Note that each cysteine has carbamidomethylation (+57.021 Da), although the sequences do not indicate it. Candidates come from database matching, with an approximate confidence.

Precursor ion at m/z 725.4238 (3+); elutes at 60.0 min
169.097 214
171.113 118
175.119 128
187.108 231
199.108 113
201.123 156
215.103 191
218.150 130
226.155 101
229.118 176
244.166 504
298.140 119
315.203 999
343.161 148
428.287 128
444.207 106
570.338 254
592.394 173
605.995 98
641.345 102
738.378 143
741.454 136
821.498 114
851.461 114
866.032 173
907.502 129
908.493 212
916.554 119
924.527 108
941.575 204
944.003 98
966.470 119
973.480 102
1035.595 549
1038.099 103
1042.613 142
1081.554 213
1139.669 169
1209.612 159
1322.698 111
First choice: VDQTPRPLKPTSLELALPAK
Confidence: very high
Modifications: none
Calculated monoisotopic mass: 2173.2471 Da
Mass error: +1.2 ppm
Intensity explained: 65%
Backbone bonds with an ion: 12 of 19
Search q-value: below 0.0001
Protein: Alpha-2-macroglobulin (MXAN_2417, Q1D9N6)
Species: Myxococcus xanthus
Observed mass: 2173.250 Da
Marked peaks: 218.150 = y2 +AK | 315.203 = y3 +P | 428.287 = y4 +L | 741.454 = y7 +ELA | 941.575 = y9 +SL | 1042.613 = y10 +T | 1139.669 = y11 +P | 570.338 = y11²⁺ | 866.032 = y16²⁺ | 916.554 = y17²⁺ +T | 1038.099 = y19²⁺ +DQ | 215.103 = b2 +VD | 343.161 = b3 +Q | 444.207 = b4 +T | 907.502 = b8 | 1035.595 = b9 +K | 201.123 = y2-NH3 | 187.108 = a2 | 169.097 = internal-PA | 171.113 = internal-TP-CO | 199.108 = internal-TP | 226.155 = internal-KP | 592.394 = internal-PRPLK
Probably mixed in: KLQTEIFSDLTR, 2+, precursor 725.90. Ions: 175.119 = y1 | 738.378 = y6 | 851.461 = y7 | 1081.554 = y9 | 1209.612 = y10 | 1322.698 = y11

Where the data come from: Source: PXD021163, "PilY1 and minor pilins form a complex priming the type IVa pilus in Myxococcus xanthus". Source organism: Myxococcus xanthus DK 1622. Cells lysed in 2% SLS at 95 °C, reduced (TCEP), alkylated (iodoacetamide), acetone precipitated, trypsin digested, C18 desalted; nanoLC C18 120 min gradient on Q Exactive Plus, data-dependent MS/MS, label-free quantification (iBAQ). The sample: strain: DK1622 derivative. Protein digestion was performed with trypsin.